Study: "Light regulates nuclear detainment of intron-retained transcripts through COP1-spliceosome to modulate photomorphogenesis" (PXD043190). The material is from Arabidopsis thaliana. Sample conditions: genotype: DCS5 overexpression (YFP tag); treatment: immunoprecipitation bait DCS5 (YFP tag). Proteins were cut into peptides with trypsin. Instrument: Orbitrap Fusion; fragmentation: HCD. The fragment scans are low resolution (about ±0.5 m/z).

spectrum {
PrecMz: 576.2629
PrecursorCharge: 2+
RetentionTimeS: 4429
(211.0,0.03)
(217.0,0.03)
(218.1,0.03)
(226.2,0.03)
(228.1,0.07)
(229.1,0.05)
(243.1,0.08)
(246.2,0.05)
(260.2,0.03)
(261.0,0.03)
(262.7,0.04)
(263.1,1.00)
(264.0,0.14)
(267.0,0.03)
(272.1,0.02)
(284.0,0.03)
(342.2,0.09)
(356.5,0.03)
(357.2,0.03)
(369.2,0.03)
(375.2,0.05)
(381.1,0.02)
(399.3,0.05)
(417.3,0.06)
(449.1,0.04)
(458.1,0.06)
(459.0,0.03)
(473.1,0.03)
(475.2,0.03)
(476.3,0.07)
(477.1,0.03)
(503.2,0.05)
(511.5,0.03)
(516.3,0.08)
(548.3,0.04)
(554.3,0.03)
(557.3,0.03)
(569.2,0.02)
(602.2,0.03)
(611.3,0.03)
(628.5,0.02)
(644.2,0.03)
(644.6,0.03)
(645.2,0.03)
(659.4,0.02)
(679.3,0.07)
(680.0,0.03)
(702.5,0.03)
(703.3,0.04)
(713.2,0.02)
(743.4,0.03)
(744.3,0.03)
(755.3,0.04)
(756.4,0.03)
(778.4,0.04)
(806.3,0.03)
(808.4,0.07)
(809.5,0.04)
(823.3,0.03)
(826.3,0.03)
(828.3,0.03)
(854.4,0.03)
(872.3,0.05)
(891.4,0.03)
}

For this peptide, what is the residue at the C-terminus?
Phenylalanine (F)

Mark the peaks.
263.1 → y2
679.3 → y5
228.1 → b2
342.2 → b3
473.1 → b4
602.2 → b5
703.3 → b6
211.0 → b2-NH3
872.3 → b7-NH3

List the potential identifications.
VQNMETWPF
Probability: 98%

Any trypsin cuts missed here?
None were missed.